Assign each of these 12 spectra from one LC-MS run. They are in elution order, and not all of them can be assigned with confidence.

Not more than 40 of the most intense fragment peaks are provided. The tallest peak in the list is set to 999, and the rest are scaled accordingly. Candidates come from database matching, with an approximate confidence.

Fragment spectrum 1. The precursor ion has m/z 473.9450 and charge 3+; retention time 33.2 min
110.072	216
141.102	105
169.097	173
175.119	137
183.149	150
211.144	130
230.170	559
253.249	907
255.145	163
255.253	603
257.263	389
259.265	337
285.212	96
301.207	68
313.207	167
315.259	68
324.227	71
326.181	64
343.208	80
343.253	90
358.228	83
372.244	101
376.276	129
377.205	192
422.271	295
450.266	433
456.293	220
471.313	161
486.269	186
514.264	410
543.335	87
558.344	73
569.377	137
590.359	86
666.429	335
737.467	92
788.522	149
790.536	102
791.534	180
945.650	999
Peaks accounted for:
y(1)	175.119
y(3)	343.208
y(4)	456.293
y(5)	569.377
y(6)	666.429
y(7)	737.467
b(1)	377.205
b(2)	514.264
y(2)-NH3	255.145
y(3)-NH3	326.181
b(2)-CH4SO	450.266
a(2)	486.269
internal PLL	324.227
imm. H	110.072
tag ion	230.170
Peptide call: (+229.16)-M(+15.99)HPAAPLLAPR isolated at M+1
Match confidence: near certain
PTMs: a TMT 6/10/11-plex tag on the N-terminus and oxidation on M1
Theoretical neutral mass: 1417.8067 Da
Intensity explained: 37%
Backbone bonds with an ion: 8 of 10
Protein match: Cytochrome P450 71A1 (KIW84_053466, A0A9D4WSV0)
Residues whose order the peaks leave open: P3-A4, A9-P10

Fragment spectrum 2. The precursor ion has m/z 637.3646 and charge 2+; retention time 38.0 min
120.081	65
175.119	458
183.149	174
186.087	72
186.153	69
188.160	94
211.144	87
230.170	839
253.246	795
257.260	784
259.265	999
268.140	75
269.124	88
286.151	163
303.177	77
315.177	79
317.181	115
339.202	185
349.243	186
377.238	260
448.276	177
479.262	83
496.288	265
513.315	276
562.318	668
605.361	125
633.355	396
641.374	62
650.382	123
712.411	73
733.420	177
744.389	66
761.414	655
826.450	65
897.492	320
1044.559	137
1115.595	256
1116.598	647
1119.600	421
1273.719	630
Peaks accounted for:
y(1)	175.119
y(2)	303.177
y(4)	513.315
y(5)	641.374
y(6)	712.411
y(7)	826.450
y(8)	897.492
b(1)	377.238
b(2)	448.276
b(3)	562.318
b(4)	633.355
b(5)	761.414
y(2)-NH3	286.151
y(4)-NH3	496.288
b(5)-NH3	744.389
a(1)	349.243
a(4)	605.361
a(5)	733.420
p	1273.719
internal QPL	339.202
imm. F	120.081
tag ion	230.170
Peptide call: (+229.16)-FANAQPLQR
Match confidence: near certain
PTMs: a TMT 6/10/11-plex tag on the N-terminus
Theoretical neutral mass: 1272.7142 Da
Mass error: +0.4 ppm
Intensity explained: 55%
Backbone bonds with an ion: 7 of 8
Residues whose order the peaks leave open: P6-L7

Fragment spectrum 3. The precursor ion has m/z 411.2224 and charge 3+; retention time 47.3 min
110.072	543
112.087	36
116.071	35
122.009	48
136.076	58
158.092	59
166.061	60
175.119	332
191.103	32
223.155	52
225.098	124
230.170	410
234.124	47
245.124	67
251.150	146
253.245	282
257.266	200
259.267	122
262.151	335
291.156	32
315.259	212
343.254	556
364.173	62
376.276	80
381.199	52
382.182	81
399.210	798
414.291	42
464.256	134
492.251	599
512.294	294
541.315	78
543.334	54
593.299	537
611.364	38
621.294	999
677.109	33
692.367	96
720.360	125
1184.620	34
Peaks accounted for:
y(1)	175.119
y(2)	262.151
y(3)	399.210
y(4)	512.294
y(5)	611.364
b(1)	343.254
b(2)	492.251
b(3)	621.294
b(4)	720.360
y(1)-NH3	158.092
y(2)-NH3	245.124
y(3)-H2O	381.199
y(3)-NH3	382.182
y(3)-H2O++	191.103
a(1)	315.259
a(2)	464.256
a(3)	593.299
a(4)	692.367
internal LH-CO	223.155
internal HS	225.098
internal LH	251.150
imm. H	110.072
imm. R-NH3	112.087
tag ion	230.170
Peptide call: [+229.1629]-LC[+45.9877]EVLHSR
Match confidence: very likely
Protein match: Formamidase (KIW84_042526, A0A9D4XB55)

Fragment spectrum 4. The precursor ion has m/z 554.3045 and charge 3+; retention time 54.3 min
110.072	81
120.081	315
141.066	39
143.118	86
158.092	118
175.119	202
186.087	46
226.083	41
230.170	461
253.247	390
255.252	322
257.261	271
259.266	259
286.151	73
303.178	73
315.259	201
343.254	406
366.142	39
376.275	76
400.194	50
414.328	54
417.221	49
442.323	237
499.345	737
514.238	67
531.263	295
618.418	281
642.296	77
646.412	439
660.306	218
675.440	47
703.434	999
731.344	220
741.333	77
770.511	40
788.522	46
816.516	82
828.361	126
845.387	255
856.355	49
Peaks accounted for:
y(1)	175.119
y(2)	303.178
y(3)	417.221
y(4)	531.263
y(5)	660.306
y(6)	731.344
y(7)	845.387
b(1)	343.254
b(2)	442.323
b(3)	499.345
b(4)	646.412
b(5)	703.434
b(6)	816.516
y(1)-NH3	158.092
y(2)-NH3	286.151
y(3)-NH3	400.194
y(4)-NH3	514.238
y(5)-H2O	642.296
y(7)-NH3	828.361
a(1)	315.259
a(2)	414.328
a(4)	618.418
a(5)	675.440
a(6)	788.522
internal NA	186.087
imm. F	120.081
tag ion	230.170
Peptide call: (+229.16)-LVGFGINAENNQR
Match confidence: near certain
PTMs: a TMT 6/10/11-plex tag on the N-terminus
Theoretical neutral mass: 1659.8896 Da
Mass error: +1.3 ppm
Intensity explained: 78%
Backbone bonds with an ion: 12 of 12
Protein match: Cupin type-1 domain-containing protein (KIW84_065582, A0A9D5ACP5)
Residues whose order the peaks leave open: none

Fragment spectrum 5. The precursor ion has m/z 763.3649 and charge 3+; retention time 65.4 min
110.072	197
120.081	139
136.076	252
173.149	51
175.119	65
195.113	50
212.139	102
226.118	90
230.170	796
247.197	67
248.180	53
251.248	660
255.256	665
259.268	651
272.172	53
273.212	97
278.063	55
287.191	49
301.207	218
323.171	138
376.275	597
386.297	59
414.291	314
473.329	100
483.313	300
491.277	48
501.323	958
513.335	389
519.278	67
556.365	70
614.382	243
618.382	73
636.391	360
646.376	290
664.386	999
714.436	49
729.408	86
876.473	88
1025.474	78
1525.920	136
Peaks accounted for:
y(1)	376.275
y(2)	513.335
y(3)	614.382
y(4)	729.408
y(5)	876.473
y(6)	1025.474
b(1)	301.207
b(2)	414.291
b(3)	501.323
b(4)	664.386
b(3)-H2O	483.313
b(4)-H2O	646.376
a(1)	273.212
a(2)	386.297
a(3)	473.329
a(4)	636.391
internal PP	195.113
internal PQ	226.118
internal QC[+45.9877]	278.063
internal PPQ	323.171
imm. H	110.072
imm. F	120.081
imm. Y	136.076
tag ion	230.170
Peptide call: [+229.1629]-ALSYPPQC[+45.9877]QC[+45.9877]FDTHK[+229.1629]
Match confidence: very likely

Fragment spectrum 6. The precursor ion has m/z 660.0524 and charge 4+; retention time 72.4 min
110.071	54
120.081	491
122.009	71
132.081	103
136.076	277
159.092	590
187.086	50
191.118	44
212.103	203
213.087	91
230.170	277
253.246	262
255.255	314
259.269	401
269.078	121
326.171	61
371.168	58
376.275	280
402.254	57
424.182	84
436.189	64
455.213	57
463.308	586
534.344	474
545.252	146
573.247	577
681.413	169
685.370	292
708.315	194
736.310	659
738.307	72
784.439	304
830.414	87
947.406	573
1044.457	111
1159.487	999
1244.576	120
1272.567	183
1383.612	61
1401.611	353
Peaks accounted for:
y(1)	376.275
y(2)	463.308
y(3)	534.344
y(4)	681.413
y(5)	830.414
b(2)	436.189
b(3)	573.247
b(4)	736.310
b(6)	947.406
b(7)	1044.457
b(8)	1159.487
b(9)	1272.567
b(10)	1401.611
b(10)-H2O	1383.612
a(3)	545.252
a(4)	708.315
a(9)	1244.576
internal PN	212.103
internal PD	213.087
internal PDI	326.171
internal PNPD	424.182
internal PDIE	455.213
imm. H	110.071
imm. F	120.081
imm. Y	136.076
imm. W	159.092
tag ion	230.170
Peptide call: [+229.1629]-C[+45.9877]GHYPNPDIEYGWC[+45.9877]FASK[+229.1629]
Match confidence: very likely

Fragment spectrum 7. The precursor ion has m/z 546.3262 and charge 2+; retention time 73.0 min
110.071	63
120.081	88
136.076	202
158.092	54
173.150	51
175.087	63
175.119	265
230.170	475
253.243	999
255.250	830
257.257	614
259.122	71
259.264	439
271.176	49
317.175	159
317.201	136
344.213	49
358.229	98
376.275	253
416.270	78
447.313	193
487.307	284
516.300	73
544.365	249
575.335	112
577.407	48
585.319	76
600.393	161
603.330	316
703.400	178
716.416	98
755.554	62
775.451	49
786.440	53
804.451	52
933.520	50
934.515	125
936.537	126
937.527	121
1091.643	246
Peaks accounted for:
y(1)	175.119
y(7)	775.451
b(1)	317.201
b(2)	416.270
b(3)	487.307
b(4)	600.393
b(5)	703.400
b(6)	804.451
y(1)-NH3	158.092
y(2)-NH3	271.176
b(6)-H2O	786.440
p	1091.643
tag ion	230.170
Peptide call: [+229.1629]-SVALCTLR
Match confidence: very likely
Protein match: argininosuccinate lyase (KIW84_051596, A0A9D5AG87)

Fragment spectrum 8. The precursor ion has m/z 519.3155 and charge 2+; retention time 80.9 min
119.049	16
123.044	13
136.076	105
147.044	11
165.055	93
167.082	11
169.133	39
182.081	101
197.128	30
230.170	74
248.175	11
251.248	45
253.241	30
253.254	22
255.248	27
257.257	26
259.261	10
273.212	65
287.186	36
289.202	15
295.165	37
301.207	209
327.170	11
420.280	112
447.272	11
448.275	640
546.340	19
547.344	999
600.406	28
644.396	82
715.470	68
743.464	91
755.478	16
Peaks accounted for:
y(1)	182.081
y(2)	295.165
b(1)	301.207
b(2)	448.275
b(3)	547.344
b(4)	644.396
b(5)	743.464
a(1)	273.212
a(2)	420.280
a(5)	715.470
internal VP-CO	169.133
internal VP	197.128
imm. Y	136.076
tag ion	230.170
Peptide call: (+229.16)-AFVPVLY
Match confidence: near certain
PTMs: a TMT 6/10/11-plex tag on the N-terminus
Theoretical neutral mass: 1036.6160 Da
Mass error: +0.4 ppm
Intensity explained: 85%
Backbone bonds with an ion: 6 of 6
Protein match: DUF7733 domain-containing protein (KIW84_065345, A0A9D5AA18)
Residues whose order the peaks leave open: none

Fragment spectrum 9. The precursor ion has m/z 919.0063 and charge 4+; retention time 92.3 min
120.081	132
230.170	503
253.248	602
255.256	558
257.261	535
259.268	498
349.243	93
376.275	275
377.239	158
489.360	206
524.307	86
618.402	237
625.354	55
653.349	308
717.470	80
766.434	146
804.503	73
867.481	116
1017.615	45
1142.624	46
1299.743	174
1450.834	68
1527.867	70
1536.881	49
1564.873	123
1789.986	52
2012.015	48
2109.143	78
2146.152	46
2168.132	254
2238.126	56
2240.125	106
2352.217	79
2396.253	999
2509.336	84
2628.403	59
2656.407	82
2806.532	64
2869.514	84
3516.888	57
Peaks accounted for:
y(1)	376.275
y(2)	489.360
y(3)	618.402
y(4)	717.470
y(5)	804.503
y(7)	1017.615
y(16)	2109.143
y(20)	2806.532
b(1)	377.239
b(2)	524.307
b(3)	653.349
b(4)	766.434
b(5)	867.481
b(8)	1450.834
b(9)	1564.873
b(11)	1789.986
b(14)	2168.132
b(16)	2396.253
b(17)	2509.336
b(18)	2656.407
b(20)	2869.514
a(1)	349.243
a(3)	625.354
a(9)	1536.881
a(18)	2628.403
imm. F	120.081
tag ion	230.170
Peptide call: (+229.16)-FFEITPEK(+229.16)NPQLQDLDIFVNSVEIK(+229.16) with a sodium ion in place of a proton (+21.982 Da) (unlocalised)
Match confidence: very likely

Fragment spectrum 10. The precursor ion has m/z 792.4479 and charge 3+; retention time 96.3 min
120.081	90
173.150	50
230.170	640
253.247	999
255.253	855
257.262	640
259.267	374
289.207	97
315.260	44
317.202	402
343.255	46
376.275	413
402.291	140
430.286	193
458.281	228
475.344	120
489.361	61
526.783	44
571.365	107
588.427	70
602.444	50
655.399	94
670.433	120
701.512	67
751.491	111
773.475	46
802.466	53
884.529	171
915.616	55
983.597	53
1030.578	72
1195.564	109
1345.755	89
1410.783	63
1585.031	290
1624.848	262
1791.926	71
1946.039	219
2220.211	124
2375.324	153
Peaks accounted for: -
Peptide call: unknown

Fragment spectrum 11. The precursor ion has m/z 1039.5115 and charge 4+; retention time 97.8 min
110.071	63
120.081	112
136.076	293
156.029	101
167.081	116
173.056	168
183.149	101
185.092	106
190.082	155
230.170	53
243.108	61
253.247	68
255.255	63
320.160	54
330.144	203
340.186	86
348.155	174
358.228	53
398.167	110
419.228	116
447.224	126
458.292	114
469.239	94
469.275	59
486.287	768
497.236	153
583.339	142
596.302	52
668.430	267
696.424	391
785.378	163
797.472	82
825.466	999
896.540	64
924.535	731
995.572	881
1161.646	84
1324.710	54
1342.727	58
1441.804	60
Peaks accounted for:
y(2)	190.082
y(9)	785.378
b(2)	358.228
b(3)	486.287
b(4)	583.339
b(5)	696.424
b(6)	825.466
b(7)	924.535
b(8)	995.572
b(11)	1342.727
y(2)-NH3	173.056
b(10)-H2O	1161.646
b(11)-H2O	1324.710
a(3)	458.292
a(5)	668.430
a(6)	797.472
a(7)	896.540
internal PS-H2O	167.081
internal PS	185.092
internal NQ	243.108
internal PSY-H2O	330.144
internal PIE	340.186
internal PSY	348.155
internal PN[+0.9840]GGA	398.167
internal FLAS	419.228
internal PSYV	447.224
internal SYVF	497.236
imm. H	110.071
imm. F	120.081
imm. Y	136.076
tag ion	230.170
Peptide call: [+229.1629]-AGQPIEVAPSYVFLASNQC[+45.9877]SSYFTGQVLHPN[+0.9840]GGAVVNG
Match confidence: likely

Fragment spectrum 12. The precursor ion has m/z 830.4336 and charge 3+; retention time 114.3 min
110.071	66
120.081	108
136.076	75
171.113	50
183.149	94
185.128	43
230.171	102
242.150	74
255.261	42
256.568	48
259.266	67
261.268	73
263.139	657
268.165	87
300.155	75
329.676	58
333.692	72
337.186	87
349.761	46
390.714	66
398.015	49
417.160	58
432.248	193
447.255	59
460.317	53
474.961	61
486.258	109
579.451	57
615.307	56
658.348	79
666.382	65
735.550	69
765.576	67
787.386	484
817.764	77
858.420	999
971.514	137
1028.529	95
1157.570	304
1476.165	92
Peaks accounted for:
y(2)	263.139
b(2)	432.248
b(4)	658.348
b(5)	787.386
b(6)	858.420
b(7)	971.514
b(8)	1028.529
b(9)	1157.570
internal LG	171.113
internal AL	185.128
internal LQ	242.150
internal PLG	268.165
internal LGE	300.155
internal PLGC[+45.9877]	417.160
imm. F	120.081
tag ion	230.171
Peptide call: [+229.1629]-MAPEEALGELLQVPLGC[+45.9877]VTPF
Match confidence: very likely
Protein match: YbaK/aminoacyl-tRNA synthetase-associated domain-containing protein (KIW84_053894, A0A9D5AGU5)

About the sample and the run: Organism(s): Lathyrus oleraceus subsp. oleraceus. Proteolysis: trypsin. Tandem mass spectra were obtained on Q Exactive.